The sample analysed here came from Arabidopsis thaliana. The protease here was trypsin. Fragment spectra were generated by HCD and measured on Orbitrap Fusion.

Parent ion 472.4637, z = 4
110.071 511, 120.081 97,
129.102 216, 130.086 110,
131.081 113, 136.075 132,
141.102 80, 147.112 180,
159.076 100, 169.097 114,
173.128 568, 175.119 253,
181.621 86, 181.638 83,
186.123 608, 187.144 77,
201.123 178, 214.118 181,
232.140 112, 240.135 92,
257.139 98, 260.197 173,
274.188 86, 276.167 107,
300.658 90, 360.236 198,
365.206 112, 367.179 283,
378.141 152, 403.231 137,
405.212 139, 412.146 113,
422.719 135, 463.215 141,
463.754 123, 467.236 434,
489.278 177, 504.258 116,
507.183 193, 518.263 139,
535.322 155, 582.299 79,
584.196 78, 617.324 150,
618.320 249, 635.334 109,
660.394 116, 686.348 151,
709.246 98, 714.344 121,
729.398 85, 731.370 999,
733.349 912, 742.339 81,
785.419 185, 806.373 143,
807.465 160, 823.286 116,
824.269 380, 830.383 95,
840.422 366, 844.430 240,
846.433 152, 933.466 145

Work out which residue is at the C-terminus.
R (arginine).

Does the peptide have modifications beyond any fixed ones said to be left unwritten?
The answer is no.

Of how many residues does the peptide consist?
Residues: 16.

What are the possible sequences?
QEHESDDLSIDEEKGR (almost certain, 99%)

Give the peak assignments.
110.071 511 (immonium H), 120.081 97 (unassigned),
129.102 216 (unassigned), 130.086 110 (unassigned),
131.081 113 (unassigned), 136.075 132 (unassigned),
141.102 80 (unassigned), 147.112 180 (unassigned),
159.076 100 (unassigned), 169.097 114 (unassigned),
173.128 568 (unassigned), 175.119 253 (y1),
181.621 86 (unassigned), 181.638 83 (unassigned),
186.123 608 (unassigned), 187.144 77 (unassigned),
201.123 178 (unassigned), 214.118 181 (unassigned),
232.140 112 (y2), 240.135 92 (unassigned),
257.139 98 (unassigned), 260.197 173 (unassigned),
274.188 86 (unassigned), 276.167 107 (unassigned),
300.658 90 (y5-H2O++), 360.236 198 (y3),
365.206 112 (unassigned), 367.179 283 (y6++),
378.141 152 (b3-NH3), 403.231 137 (unassigned),
405.212 139 (unassigned), 412.146 113 (b7-H2O++),
422.719 135 (unassigned), 463.215 141 (unassigned),
463.754 123 (unassigned), 467.236 434 (y8++),
489.278 177 (y4), 504.258 116 (unassigned),
507.183 193 (b4-NH3), 518.263 139 (unassigned),
535.322 155 (unassigned), 582.299 79 (unassigned),
584.196 78 (unassigned), 617.324 150 (unassigned),
618.320 249 (y5), 635.334 109 (unassigned),
660.394 116 (unassigned), 686.348 151 (unassigned),
709.246 98 (b6-NH3), 714.344 121 (unassigned),
729.398 85 (unassigned), 731.370 999 (unassigned),
733.349 912 (y6), 742.339 81 (unassigned),
785.419 185 (unassigned), 806.373 143 (y14-H2O++),
807.465 160 (unassigned), 823.286 116 (b7-H2O),
824.269 380 (b7-NH3), 830.383 95 (unassigned),
840.422 366 (unassigned), 844.430 240 (unassigned),
846.433 152 (y7), 933.466 145 (y8)

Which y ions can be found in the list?
y1, y2, y3, y4, y5, y6, y7 and y8.